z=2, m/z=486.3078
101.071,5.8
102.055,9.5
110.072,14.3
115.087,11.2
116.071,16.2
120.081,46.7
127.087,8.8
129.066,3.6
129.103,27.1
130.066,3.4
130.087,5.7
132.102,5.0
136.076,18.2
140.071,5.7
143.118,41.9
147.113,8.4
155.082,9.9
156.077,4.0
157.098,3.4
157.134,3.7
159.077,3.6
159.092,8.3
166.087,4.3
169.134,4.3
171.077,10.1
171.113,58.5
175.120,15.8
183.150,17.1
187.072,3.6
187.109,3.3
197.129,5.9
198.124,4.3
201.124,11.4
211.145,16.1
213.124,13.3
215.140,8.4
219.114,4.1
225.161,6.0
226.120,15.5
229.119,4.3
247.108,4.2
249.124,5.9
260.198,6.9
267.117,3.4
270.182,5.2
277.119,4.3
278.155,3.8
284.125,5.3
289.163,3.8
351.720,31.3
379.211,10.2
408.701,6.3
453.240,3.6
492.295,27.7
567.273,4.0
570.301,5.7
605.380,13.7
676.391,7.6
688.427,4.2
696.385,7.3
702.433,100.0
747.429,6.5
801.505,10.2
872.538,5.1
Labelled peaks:
ion	m/z
y1+ +R	175.120
y3+ +FG	379.211
y4+ +I	492.295
y5+ +L	605.380
y6+ +P	702.433
y6++	351.720
y7+ +V	801.505
y8+ +A	872.538
b2+ +VA	171.113
b3+ +V	270.182
a2+	143.118
VP-CO internal	169.134
PL-CO internal	183.150
VP internal	197.129
PL internal	211.145
Imm-F	120.081
Ranking: {"VAVPLIFGR": "very high, 99%"}
PTMs: none | Chemical formula: C47H78N12O10 | Precursor error: +4.8 ppm | Cleavages seen: 7 of 8 | Termini: one end was not made by the enzyme | Order not fixed by the main ion series: F7-G8

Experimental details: Cleavage enzyme: trypsin. MS2 spectra: HCD, acquired on Orbitrap Exploris 480.